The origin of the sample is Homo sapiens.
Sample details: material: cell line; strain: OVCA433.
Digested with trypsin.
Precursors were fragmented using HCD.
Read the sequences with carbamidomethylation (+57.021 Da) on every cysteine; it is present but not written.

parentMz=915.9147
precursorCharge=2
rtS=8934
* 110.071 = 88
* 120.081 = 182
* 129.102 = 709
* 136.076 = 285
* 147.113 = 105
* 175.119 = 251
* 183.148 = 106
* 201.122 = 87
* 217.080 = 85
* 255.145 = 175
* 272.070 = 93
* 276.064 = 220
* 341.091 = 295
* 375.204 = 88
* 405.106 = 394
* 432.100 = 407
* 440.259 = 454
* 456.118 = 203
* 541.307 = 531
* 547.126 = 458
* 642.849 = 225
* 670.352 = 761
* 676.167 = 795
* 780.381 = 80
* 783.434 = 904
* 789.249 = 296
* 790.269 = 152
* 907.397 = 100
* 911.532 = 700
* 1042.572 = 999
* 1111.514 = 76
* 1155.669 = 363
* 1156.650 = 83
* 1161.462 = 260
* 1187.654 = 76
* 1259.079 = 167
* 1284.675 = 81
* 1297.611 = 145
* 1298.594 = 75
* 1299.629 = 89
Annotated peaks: 175.119: y1; 440.259: y4; 541.307: y5; 670.352: y6; 783.434: y7; 911.532: y8; 1042.572: y9; 1155.669: y10; 1284.675: y11; 642.849: y11++; 780.381: y13++; 272.070: b2; 432.100: b3; 547.126: b4; 676.167: b5; 789.249: b6; 1161.462: b9; 255.145: y2-NH3; 907.397: precursor-NH3++; 276.064: int(CD); 405.106: int(CDE)
Best match: (pyro)-QCCDEIMKIETPAPR
Assignment confidence: 99%
Not ruled out: none found
Bond coverage: 11 of 14 | Source protein: Rhotekin (RTKN, Q9BST9) | Organism: Homo sapiens | Precursor neutral mass: 1829.815 Da